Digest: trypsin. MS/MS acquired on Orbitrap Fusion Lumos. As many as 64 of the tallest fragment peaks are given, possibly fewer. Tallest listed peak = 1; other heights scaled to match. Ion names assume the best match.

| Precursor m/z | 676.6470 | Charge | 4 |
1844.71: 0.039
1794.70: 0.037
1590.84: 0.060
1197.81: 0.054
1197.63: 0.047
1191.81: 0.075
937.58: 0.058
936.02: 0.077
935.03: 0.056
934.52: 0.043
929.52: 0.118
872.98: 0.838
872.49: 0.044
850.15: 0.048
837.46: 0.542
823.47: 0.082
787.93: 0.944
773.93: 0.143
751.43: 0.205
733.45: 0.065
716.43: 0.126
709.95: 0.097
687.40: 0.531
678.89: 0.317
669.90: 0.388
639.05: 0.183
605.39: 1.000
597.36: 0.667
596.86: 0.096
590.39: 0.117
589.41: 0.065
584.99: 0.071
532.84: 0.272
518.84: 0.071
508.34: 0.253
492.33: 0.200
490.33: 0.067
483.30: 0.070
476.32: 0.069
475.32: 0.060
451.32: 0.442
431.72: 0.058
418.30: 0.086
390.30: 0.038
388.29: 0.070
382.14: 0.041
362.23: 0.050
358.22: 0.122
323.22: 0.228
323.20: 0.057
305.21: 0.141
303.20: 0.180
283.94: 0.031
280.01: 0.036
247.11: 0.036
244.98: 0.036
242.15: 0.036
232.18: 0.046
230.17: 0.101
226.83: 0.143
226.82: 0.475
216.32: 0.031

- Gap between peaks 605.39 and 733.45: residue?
  Gap of 128.06 observed, consistent with residue mass 128.06 for glutamine (Q).

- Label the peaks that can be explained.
  y1 = 451.32; y2 = 508.34; y3 = 605.39; y3(2+) = 303.20; y4 = 733.45; b1 = 362.23; b4(2+) = 483.30; b5(2+) = 532.84; b6(2+) = 597.36; b7(2+) = 678.89; b8(2+) = 787.93; b9(2+) = 837.46; b10(2+) = 872.98; b11(2+) = 929.52; y2-18 = 490.33; y4-17 = 716.43; int. IQ = 242.15; int. YW(diox) = 382.14; cleaved tag = 305.21

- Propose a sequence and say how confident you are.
  (tmtpro)-GK(tmtpro)GNVEYW(diox)VALIQPGK(tmtpro) (confidence 90%)

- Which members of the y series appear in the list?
  y1, y2, y3 and y4.

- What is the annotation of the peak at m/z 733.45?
  It is y4 at m/z 733.45: the last 4 residues (QPGK), charge 1+.

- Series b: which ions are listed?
  b1, b4, b5, b6, b7, b8, b9, b10 and b11.